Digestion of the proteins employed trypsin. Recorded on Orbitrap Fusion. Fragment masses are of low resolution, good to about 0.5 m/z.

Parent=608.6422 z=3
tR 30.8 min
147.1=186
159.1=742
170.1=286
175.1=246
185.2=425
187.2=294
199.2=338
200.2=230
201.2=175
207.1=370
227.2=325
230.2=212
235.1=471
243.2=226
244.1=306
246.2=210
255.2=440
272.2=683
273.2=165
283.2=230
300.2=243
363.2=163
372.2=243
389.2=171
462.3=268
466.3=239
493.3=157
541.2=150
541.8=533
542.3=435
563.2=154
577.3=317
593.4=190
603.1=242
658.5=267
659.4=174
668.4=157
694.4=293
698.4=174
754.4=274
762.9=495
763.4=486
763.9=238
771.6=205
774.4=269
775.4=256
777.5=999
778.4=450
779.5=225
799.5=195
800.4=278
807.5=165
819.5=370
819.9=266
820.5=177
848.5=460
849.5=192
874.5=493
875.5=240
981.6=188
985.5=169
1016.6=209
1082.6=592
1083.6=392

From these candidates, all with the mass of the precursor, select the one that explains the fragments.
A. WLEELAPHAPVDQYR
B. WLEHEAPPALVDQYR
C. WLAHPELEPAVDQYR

A (WLEELAPHAPVDQYR).

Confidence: firm, 99%
Fragment annotation:
159.1 imm. W
175.1 y(1)
272.2 a(2)
300.2 b(2)
389.2 y(6)^2
466.3 y(3)
493.3 y(8)^2
541.8 y(9)^2
563.2 y(4)-18
577.3 y(10)^2
698.4 y(12)^2
762.9 y(13)^2
777.5 y(6)
778.4 y(6) iso1
819.5 y(14)^2
848.5 y(7)
849.5 y(7) iso1
985.5 y(8)
1082.6 y(9)
1083.6 y(9) iso1